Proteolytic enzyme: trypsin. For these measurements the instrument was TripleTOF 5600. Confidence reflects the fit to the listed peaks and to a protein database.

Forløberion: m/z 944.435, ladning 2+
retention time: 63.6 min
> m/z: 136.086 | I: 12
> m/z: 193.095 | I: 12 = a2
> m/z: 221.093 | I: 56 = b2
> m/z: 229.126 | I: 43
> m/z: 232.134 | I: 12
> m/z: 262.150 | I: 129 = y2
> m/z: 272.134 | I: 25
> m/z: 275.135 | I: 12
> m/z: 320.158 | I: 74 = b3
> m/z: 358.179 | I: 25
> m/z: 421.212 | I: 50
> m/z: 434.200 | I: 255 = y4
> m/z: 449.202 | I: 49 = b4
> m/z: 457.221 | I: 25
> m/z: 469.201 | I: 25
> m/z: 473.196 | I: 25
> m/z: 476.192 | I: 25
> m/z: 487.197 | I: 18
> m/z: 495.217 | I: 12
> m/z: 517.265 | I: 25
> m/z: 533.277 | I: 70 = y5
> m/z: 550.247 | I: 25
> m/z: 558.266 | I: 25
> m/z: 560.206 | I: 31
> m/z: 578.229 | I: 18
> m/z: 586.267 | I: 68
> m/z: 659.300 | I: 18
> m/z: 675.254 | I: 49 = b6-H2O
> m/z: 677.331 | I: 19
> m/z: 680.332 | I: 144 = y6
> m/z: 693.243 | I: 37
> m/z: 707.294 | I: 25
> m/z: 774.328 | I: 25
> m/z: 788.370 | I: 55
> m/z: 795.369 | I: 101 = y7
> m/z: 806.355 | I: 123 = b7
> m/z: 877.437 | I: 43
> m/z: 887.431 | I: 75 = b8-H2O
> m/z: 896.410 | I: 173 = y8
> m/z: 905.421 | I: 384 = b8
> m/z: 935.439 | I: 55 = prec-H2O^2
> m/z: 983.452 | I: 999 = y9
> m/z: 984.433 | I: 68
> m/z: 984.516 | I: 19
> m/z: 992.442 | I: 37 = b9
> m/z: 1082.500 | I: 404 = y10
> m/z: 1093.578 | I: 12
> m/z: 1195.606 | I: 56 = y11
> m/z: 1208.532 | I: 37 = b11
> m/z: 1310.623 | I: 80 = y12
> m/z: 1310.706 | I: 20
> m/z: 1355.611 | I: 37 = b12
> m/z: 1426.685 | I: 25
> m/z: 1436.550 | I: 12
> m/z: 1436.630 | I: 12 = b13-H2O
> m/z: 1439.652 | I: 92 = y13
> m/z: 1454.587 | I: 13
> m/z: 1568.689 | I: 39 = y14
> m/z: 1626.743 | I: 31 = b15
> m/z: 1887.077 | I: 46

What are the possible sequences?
{"GYVEEDLVSTDFVGDSR": 0.99}

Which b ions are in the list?
b2, b3, b4, b7, b8, b9, b11, b12 and b15.

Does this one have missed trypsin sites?
No site was missed.